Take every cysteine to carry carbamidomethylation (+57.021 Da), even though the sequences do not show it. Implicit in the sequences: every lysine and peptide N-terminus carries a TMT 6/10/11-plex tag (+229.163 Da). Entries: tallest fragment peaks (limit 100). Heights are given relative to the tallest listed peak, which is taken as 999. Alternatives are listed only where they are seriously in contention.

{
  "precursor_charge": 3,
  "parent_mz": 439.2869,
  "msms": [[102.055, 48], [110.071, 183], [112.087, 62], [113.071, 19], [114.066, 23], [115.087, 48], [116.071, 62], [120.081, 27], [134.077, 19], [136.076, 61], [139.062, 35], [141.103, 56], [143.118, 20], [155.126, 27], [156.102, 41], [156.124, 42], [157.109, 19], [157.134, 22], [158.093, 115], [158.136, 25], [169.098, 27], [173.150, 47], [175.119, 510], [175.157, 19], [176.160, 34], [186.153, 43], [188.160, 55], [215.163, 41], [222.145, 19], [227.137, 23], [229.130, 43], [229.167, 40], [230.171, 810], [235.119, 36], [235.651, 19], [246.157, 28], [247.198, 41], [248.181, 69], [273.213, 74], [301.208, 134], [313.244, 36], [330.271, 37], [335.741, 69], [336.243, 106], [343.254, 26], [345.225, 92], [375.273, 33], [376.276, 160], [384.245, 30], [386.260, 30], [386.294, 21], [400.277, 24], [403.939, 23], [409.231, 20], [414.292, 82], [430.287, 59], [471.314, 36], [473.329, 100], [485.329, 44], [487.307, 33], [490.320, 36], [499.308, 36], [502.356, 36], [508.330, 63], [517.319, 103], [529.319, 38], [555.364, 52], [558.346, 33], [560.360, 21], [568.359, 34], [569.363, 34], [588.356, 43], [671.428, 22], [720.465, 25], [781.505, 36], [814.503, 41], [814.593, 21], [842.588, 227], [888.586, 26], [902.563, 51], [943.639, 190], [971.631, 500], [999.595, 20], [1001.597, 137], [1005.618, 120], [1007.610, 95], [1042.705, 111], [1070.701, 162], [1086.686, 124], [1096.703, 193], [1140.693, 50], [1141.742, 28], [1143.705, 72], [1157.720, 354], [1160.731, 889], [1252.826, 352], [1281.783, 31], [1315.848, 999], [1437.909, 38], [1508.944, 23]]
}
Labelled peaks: 102.055 imm. E; 112.087 imm. R-NH3; 157.109 y1-H2O; 158.093 y1-NH3; 175.119 y1; 229.130 y2-NH3; 230.171 whole tag; 246.157 y2; 273.213 a1; 301.208 b1; 345.225 y3; 386.294 a2; 414.292 b2; 485.329 b3; 508.330 y7++; 558.346 internal AKE; 671.428 internal LAKE; 814.503 y5-NH3; 814.593 a4; 842.588 b4; 902.563 y6; 943.639 a5; 971.631 b5; 1042.705 a6; 1070.701 b6; 1141.742 b7; 1315.848 prec
Ranking:
1. ALAKEVAR: confident
PTMs: only the fixed ones
Theoretical neutral mass: 1314.8389 Da
Precursor error: -0.0 ppm
Explained intensity: 47%
Bond coverage: 7 of 7
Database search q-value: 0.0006
Source protein: 3-oxoacyl-[acyl-carrier-protein] reductase (CBR4, Q8N4T8)
Residues: 161-168
Organism: Homo sapiens
Neutral mass: 1314.839 Da
Residues the ladder does not order: none

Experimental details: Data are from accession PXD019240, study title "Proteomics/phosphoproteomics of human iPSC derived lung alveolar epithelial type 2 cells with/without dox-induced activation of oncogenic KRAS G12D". Sampled organism(s): Homo sapiens. Recorded for this sample: strain: iPSC line with NKX2-1 GFP and SFTPC tdTomato reporters; material: iPSC-derived alveolar epithelial type 2 cells; genotype: doxycycline-inducible KRAS G12D in AAVS1; extract: whole proteome; tmt mix: doxycycline vs vehicle. Protease for the digest: trypsin. Tandem mass spectra were obtained on Q Exactive HF-X. Charge deconvolution was applied to those fragments whose charge was readable.